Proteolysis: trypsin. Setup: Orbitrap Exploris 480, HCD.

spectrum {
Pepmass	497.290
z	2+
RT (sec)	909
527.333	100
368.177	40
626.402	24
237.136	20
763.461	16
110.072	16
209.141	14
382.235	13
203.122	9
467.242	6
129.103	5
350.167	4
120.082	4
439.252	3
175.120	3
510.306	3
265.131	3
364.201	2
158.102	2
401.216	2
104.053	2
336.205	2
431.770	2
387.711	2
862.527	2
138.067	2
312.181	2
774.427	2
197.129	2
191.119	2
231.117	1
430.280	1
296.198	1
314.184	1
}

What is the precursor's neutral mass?
The value is 992.565 Da, the product of (m/z − 1.00728) and 2.

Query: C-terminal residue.
Arginine, symbol R.

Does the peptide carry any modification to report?
No reportable modification.

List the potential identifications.
MVHVPVVGR
How sure: firm

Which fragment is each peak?
175.120: y1+ +R
430.280: y4+ +VVG
527.333: y5+ +P
626.402: y6+ +V
763.461: y7+ +H
382.235: y7++
862.527: y8+ +V
431.770: y8++
231.117: b2+ +MV
368.177: b3+ +H
467.242: b4+ +V
314.184: y3-NH3+
510.306: y5-NH3+
350.167: b3-H2O+
203.122: a2+
439.252: a4+
197.129: int(VP)
209.141: int(VH-CO)
237.136: int(VH)
296.198: int(VPV)
336.205: int(VHV)
104.053: immonium M
110.072: immonium H

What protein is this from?
LexA repressor (lexA, A0A8S0WPI3), residues 82 to 90.

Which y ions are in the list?
y1, y4, y5, y6, y7 and y8.

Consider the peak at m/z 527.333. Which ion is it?
Ion: y5+. m/z: 527.333. Corresponds to the last 5 residues (PVVGR), charge 1+.